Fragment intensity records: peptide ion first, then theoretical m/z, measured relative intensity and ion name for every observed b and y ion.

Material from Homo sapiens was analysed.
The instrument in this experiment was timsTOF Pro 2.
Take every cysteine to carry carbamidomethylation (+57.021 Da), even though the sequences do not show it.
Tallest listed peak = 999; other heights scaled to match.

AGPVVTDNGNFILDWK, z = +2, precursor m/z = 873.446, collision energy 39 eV
226.119 999 b3
325.187 500 b4
333.192 441 y2
424.255 627 b5
448.219 584 y3
525.303 393 b6
561.303 128 y4
640.330 319 b7
674.387 234 y5
754.373 574 b8
821.456 69 y6
925.437 122 b10
935.499 106 y7
992.520 197 y8
1072.506 48 b11
1106.563 308 y9
1185.590 170 b12
1221.590 484 y10
1298.674 53 b13
1322.638 266 y11
1413.701 48 b14
1421.706 223 y12
1520.774 106 y13

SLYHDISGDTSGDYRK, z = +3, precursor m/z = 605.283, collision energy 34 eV
308.640 382 b5++
363.182 250 y6++
413.706 265 y7++
466.277 320 y3
471.220 300 y8++
501.246 250 b4
543.247 215 y10++
581.304 191 y4
616.273 254 b5
617.273 238 b12++
638.326 328 y5
657.302 265 y12++
725.358 999 y6
725.831 332 y13++
729.357 472 b6
807.363 215 y14++
816.389 74 b7
826.405 535 y7
873.410 172 b8
941.432 398 y8
988.437 78 b9
998.454 254 y9
1085.486 457 y10
1198.570 164 y11
1313.597 82 y12

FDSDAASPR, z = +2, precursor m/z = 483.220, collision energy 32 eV
350.135 589 b3
359.204 431 y3
430.241 778 y4
465.162 337 b4
501.278 999 y5
616.305 526 y6
703.337 862 y7
818.364 841 y8

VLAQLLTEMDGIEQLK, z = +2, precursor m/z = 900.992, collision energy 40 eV
284.197 224 b3
388.255 426 y3
412.255 999 b4
517.298 349 y4
525.340 440 b5
630.382 356 y5
638.424 461 b6
687.404 692 y6
739.471 328 b7
802.430 335 y7
933.471 342 y8
1062.514 349 y9
1163.561 615 y10
1276.645 293 y11
1284.687 272 b12
1389.729 328 y12
1413.729 245 b13
1588.825 154 y14

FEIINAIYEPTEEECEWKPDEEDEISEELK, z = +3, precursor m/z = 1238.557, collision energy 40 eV
277.118 722 b2
390.202 313 b3
503.286 746 b4
605.314 301 y5
617.329 614 b5
688.366 927 b6
780.867 999 y13++
801.451 987 b7
847.441 217 y7
873.907 867 y14++
964.514 578 b8
1093.556 662 b9
1147.486 650 y18++
1247.560 770 b20++
1311.058 554 y21++
1312.081 253 b21++
1375.579 891 y22++
1457.111 746 y23++
1513.653 686 y24++
1606.193 156 y26++

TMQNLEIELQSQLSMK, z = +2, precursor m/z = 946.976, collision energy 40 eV
278.153 987 y2
361.154 623 b3
365.185 505 y3
475.197 999 b4
478.269 212 y4
588.281 458 b5
606.328 635 y5
693.360 400 y6
717.324 552 b6
821.419 317 y7
934.503 517 y8
959.450 447 b8
1063.545 623 y9
1072.534 740 b9
1176.629 517 y10
1305.672 153 y11
1532.799 705 y13

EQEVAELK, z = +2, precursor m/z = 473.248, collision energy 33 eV
260.197 626 y2
389.239 757 y3
460.277 999 y4
557.257 383 b5
559.345 434 y5
688.388 636 y6
816.446 565 y7

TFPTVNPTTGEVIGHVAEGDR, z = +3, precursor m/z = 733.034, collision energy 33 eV
392.191 379 y7++
477.244 434 y9++
546.292 267 b5
619.810 652 y12++
646.315 627 y6
660.335 217 b6
670.334 348 y13++
769.384 614 y15++
826.405 453 y16++
840.396 248 y8
875.940 360 y17++
926.463 155 y18++
954.479 372 b19++
959.483 329 b9
974.990 999 y19++
1238.612 155 y12
1244.616 136 b12

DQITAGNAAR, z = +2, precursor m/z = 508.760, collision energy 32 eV
431.236 518 y4
458.225 539 b4
488.258 460 y5
559.295 345 y6
660.342 999 y7
773.426 86 y8

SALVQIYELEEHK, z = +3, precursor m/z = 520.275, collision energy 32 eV
371.229 999 b4
413.214 802 y3
474.227 934 y7++
499.287 950 b5
542.257 590 y4
655.341 819 y5
784.384 852 y6
947.447 982 y7
1060.531 344 y8
1188.589 770 y9
1287.658 180 y10